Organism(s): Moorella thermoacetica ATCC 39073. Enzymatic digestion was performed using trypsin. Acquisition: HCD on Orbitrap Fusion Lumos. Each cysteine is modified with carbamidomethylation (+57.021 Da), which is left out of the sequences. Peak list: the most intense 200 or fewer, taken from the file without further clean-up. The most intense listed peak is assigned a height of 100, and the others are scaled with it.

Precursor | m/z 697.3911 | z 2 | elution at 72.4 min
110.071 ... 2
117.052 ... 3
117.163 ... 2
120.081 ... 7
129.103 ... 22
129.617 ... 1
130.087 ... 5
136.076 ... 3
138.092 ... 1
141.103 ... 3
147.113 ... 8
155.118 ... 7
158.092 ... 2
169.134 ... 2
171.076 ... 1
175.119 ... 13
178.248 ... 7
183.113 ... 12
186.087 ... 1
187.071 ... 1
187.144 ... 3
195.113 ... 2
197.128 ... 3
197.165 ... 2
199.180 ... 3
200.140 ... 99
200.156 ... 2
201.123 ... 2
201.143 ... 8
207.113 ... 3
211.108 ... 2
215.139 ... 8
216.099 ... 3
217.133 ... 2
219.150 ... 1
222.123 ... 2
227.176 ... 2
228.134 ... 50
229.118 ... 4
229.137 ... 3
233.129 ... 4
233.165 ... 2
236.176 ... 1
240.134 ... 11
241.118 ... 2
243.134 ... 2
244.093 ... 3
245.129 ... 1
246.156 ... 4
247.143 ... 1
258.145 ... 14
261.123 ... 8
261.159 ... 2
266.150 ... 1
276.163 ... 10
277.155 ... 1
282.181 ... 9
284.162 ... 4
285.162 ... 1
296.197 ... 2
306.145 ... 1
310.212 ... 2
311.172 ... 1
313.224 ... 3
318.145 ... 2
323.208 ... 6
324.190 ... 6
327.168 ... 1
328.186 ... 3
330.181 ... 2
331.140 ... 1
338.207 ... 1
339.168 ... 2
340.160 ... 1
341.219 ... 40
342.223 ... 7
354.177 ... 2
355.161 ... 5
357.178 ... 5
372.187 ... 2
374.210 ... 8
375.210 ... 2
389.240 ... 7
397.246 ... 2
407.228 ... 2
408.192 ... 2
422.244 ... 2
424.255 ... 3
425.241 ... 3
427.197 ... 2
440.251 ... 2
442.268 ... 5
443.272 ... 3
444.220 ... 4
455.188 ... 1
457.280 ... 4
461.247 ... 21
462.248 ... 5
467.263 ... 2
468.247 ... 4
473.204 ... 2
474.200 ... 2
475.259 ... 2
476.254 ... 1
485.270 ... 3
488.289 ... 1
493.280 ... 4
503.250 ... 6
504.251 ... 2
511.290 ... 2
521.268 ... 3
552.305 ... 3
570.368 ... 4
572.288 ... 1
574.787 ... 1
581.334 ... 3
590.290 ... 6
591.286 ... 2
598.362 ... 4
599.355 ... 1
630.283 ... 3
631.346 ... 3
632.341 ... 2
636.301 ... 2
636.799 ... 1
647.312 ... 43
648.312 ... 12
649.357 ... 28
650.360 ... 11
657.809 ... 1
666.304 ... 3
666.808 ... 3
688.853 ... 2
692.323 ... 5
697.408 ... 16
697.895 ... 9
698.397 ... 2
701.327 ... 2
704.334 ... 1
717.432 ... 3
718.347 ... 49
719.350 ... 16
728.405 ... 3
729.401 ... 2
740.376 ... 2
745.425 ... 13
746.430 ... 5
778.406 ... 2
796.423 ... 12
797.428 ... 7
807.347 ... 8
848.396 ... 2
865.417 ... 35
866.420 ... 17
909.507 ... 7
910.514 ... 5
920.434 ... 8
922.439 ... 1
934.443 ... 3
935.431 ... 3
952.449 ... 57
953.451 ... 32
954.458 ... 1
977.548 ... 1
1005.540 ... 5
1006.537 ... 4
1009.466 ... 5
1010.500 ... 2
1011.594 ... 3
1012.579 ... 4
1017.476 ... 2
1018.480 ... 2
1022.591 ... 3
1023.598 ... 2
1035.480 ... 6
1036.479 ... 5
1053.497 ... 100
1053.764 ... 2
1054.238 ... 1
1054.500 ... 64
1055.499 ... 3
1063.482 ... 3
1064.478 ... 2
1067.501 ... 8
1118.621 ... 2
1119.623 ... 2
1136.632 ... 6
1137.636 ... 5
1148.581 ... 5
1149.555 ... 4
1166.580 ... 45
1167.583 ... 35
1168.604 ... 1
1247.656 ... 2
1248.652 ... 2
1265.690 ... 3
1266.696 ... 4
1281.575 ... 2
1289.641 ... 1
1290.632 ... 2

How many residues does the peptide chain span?
Residues: 11.

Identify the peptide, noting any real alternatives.
KENLLFPYLEK [secure]

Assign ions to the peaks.
immonium F = 120.08, y1-H2O = 129.10, y1-NH3 = 130.09, immonium Y = 136.08, y1 = 147.11, b2-H2O = 240.13, b2-NH3 = 241.12, b2 = 258.15, b3-H2O = 354.18, b3-NH3 = 355.16, b3 = 372.19, y3 = 389.24, a4 = 457.28, b4-H2O = 467.26, b4-NH3 = 468.25, b4 = 485.27, y4 = 552.31, b5-NH3 = 581.33, b5 = 598.36, y5-H2O = 631.35, y5 = 649.36, y5+i = 650.36, a6 = 717.43, b6-NH3 = 728.41, b6 = 745.43, b6+i = 746.43, y6-H2O = 778.41, y6 = 796.42, y6+i = 797.43, y7 = 909.51, y7+i = 910.51, a8 = 977.55, b8 = 1005.54, b8+i = 1006.54, y8 = 1022.59, y8+i = 1023.60, b9 = 1118.62, y9-NH3 = 1119.62, y9 = 1136.63, y9+i = 1137.64, b10 = 1247.66, b10+i = 1248.65, y10 = 1265.69, y10+i = 1266.70
Probable second peptide in the scan: NLLTSFAGESQAR (2+, m/z 697.36): y1 = 175.12, b2 = 228.13, y2 = 246.16, b3 = 341.22, b4 = 442.27, y4 = 461.25, y5 = 590.29, y6 = 647.31, y7 = 718.35, y8 = 865.42, y9 = 952.45, y10 = 1053.50, y11 = 1166.58